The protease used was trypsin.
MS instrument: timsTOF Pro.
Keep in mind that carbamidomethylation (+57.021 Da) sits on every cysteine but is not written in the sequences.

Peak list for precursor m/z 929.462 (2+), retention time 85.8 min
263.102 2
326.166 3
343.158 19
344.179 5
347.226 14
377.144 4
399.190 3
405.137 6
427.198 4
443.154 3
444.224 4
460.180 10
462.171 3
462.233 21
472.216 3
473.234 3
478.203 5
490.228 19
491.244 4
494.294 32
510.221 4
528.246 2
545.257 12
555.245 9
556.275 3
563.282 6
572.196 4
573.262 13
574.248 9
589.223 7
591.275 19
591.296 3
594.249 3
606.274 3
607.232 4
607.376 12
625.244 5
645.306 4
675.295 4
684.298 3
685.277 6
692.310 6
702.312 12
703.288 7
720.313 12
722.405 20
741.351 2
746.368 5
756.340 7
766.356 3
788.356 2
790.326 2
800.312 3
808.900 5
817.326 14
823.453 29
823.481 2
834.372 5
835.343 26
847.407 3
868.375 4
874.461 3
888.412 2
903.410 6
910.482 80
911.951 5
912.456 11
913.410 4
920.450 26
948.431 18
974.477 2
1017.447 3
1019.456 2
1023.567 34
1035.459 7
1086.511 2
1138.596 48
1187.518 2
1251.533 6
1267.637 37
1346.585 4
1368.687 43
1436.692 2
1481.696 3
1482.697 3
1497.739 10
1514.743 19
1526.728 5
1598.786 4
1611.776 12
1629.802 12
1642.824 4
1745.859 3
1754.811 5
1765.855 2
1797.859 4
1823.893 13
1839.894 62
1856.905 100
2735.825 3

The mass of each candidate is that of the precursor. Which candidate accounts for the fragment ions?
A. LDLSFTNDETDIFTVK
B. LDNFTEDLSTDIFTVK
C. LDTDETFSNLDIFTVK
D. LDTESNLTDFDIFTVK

Candidate B.

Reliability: 99%
Explained peaks: b3 at 343.158, y3 at 347.226, int DNF at 377.144, a4 at 462.233, b4-H2O at 472.216, b4 at 490.228, y4 at 494.294, a5 at 563.282, b5-H2O at 573.262, b5-NH3 at 574.248, b5 at 591.275, y5 at 607.376, b6-H2O at 702.312, b6-NH3 at 703.288, b6 at 720.313, y6 at 722.405, b7-H2O at 817.326, y7 at 823.453, b7 at 835.343, y8 at 910.482, prec-H2O++ at 920.450, b8 at 948.431, b9-H2O at 1017.447, y9 at 1023.567, b9 at 1035.459, y10 at 1138.596, b11 at 1251.533, y11 at 1267.637, y12 at 1368.687, y13-H2O at 1497.739, y14-H2O at 1611.776, y14 at 1629.802